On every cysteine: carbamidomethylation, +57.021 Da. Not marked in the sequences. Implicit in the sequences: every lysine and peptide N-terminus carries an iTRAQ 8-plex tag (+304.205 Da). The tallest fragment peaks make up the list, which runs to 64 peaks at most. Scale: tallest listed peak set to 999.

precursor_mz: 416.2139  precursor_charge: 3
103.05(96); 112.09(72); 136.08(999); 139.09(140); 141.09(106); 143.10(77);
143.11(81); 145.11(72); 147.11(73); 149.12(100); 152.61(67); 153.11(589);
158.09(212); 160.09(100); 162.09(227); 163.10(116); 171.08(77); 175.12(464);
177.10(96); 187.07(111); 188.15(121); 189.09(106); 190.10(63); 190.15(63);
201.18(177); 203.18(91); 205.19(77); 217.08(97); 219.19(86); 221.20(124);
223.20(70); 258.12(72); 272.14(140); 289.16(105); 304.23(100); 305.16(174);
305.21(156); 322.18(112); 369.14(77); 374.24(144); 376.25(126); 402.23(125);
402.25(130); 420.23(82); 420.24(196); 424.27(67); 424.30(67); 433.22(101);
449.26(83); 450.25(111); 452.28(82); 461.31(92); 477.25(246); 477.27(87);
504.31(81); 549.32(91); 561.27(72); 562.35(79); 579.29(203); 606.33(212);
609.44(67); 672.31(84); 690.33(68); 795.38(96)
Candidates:
1. FSEEQFR [0.99]
PTMs: only the fixed ones; Molecular formula: C49[13C]7H83N14[15N]O17; Calculated monoisotopic mass: 1245.6297 Da; Bonds covered: 5 of 6; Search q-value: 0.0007; Source protein: START domain-containing protein (PCTP, A0ABI8A4P1); Precursor neutral mass: 1245.620 Da
Identified fragments:
m/z 112.09: immonium R-NH3
m/z 158.09: y(1)-NH3
m/z 175.12: y(1)
m/z 305.16: y(2)-NH3
m/z 322.18: y(2)
m/z 433.22: y(3)-NH3
m/z 450.25: y(3)
m/z 452.28: b(1)
m/z 561.27: y(4)-H2O
m/z 579.29: y(4)
m/z 690.33: y(5)-H2O

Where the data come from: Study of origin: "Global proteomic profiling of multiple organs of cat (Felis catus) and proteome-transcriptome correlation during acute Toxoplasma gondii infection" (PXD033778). Sample source (organism): Felis catus. Sample details: time: 7 days post-infection. Proteolytic enzyme: trypsin. Acquisition instrument: TripleTOF 5600.